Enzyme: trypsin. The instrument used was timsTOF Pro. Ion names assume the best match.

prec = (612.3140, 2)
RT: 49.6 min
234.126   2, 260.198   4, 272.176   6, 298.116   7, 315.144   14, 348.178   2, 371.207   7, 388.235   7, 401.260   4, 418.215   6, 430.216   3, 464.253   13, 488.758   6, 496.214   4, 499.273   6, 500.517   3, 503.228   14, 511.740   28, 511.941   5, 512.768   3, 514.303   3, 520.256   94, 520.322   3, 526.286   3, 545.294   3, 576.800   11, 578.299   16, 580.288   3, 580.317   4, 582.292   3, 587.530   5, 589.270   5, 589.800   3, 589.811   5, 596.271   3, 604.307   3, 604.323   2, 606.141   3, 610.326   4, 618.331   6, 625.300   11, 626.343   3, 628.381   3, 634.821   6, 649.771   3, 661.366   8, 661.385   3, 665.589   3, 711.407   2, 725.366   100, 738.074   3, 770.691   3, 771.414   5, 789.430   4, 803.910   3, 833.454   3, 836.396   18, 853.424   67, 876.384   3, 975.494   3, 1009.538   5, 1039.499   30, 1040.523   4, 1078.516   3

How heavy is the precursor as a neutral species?
1222.613 Da, calculated as (m/z − 1.00728) × 2.

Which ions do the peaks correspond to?
y2 (260.198), internal WQ (315.144), b3 (371.207), y4 (464.253), b4 (499.273), y8-NH3 2+ (511.740), y5-CH4SO (514.303), y8 2+ (520.256), y9 2+ (576.800), y5 (578.299), precursor-CH4SO 2+ (580.317), y6-CH4SO (661.366), y6 (725.366), y7-CH4SO (789.430), y7-NH3 (836.396), y7 (853.424), y8 (1039.499)

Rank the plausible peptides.
ALWQFNGM(ox)IK
Confidence in the match: 0.99